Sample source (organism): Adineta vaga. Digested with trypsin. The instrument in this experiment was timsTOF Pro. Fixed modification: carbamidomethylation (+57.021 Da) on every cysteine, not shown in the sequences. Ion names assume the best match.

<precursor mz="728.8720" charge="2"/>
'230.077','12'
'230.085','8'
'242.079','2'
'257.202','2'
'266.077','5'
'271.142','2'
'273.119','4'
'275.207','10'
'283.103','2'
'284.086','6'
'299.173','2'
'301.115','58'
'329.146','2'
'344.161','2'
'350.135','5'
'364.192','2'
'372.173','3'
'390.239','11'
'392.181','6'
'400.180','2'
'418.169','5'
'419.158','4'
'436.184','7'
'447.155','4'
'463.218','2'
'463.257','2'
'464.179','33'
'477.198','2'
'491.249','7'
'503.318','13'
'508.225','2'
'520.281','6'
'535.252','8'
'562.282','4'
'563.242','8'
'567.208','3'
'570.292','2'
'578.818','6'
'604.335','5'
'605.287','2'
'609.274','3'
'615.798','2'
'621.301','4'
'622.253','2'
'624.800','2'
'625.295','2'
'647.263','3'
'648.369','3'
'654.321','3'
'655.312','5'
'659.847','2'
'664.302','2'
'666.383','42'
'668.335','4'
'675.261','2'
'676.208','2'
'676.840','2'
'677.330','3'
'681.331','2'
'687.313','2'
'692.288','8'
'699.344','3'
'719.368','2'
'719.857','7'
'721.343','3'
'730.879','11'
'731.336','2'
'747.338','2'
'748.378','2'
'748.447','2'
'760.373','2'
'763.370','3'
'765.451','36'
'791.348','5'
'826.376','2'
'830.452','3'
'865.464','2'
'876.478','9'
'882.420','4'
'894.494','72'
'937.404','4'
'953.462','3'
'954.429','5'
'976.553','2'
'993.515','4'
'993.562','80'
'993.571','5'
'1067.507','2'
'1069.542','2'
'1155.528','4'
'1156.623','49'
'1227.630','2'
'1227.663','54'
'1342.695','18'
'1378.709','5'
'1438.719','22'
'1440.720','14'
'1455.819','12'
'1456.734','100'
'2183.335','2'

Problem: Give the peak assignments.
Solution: 275.207 y2 +KK, 390.239 y3 +D, 503.318 y4 +L, 666.383 y5 +Y, 765.451 y6 +V, 894.494 y7 +E, 993.562 y8 +V, 1156.623 y9 +Y, 578.818 y9²⁺, 1227.663 y10 +A, 1342.695 y11 +D, 230.077 b2 +ND, 301.115 b3 +A, 464.179 b4 +Y, 563.242 b5 +V, 692.288 b6 +E, 791.348 b7 +V, 954.429 b8 +Y, 1067.507 b9 +L, 648.369 y5-H2O, 876.478 y7-H2O, 283.103 b3-H2O, 284.086 b3-NH3, 447.155 b4-NH3, 675.261 b6-NH3, 937.404 b8-NH3, 273.119 a3, 436.184 a4, 535.252 a5, 719.857 prec-H2O²⁺, 1456.734 prec, 350.135 internal DAY, 392.181 internal YVE, 463.218 internal AYVE, 491.249 internal YVEV

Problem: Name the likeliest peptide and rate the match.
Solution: NDAYVEVYLDKK - 99%

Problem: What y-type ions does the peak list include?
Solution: y2, y3, y4, y5, y6, y7, y8, y9, y10 and y11.

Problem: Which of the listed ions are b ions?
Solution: b2, b3, b4, b5, b6, b7, b8 and b9.

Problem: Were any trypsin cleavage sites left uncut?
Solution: The missed-cleavage count is 1, with no cut after K11.